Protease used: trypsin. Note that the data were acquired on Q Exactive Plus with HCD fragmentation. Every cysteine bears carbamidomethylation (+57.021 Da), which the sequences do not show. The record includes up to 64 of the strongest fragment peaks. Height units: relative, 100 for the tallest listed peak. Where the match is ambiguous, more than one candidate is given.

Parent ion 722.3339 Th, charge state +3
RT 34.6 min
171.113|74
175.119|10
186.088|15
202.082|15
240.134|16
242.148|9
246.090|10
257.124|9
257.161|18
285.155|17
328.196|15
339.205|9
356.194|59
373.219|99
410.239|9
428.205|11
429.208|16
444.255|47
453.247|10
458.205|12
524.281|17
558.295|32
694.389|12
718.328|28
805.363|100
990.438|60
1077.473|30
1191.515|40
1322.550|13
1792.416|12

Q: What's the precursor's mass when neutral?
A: The calculation (m/z − 1.00728) × 3 returns 2163.980 Da.

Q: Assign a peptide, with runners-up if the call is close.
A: AVAGGVASVMMNSGQSCNAPTR
Assignment confidence: confident, 99%
Competing matches: n/a

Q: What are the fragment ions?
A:
- 175.119: y1
- 373.219: y3
- 444.255: y4
- 558.295: y5
- 718.328: y6
- 805.363: y7
- 990.438: y9
- 1077.473: y10
- 1191.515: y11
- 1322.550: y12
- 171.113: b2
- 242.148: b3
- 356.194: b5
- 458.205: y8-H2O²⁺
- 694.389: b9-H2O
- 328.196: a5
- 186.088: int. GQ
- 202.082: int. NS
- 246.090: int. MN
- 285.155: int. VAGG

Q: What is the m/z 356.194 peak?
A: For m/z 356.194, the assignment is b5: the first 5 residues (AVAGG), charge 1+.

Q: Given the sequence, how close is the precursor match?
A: m/z (calc) = 722.3347; error = -1.1 ppm.

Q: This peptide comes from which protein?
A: Aldehyde dehydrogenase (CCNA_00424, A0A0H3C6U9), residues 263 to 284.

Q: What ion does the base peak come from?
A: m/z 805.363, ion y7, the last 7 residues (SCNAPTR), charge 1+.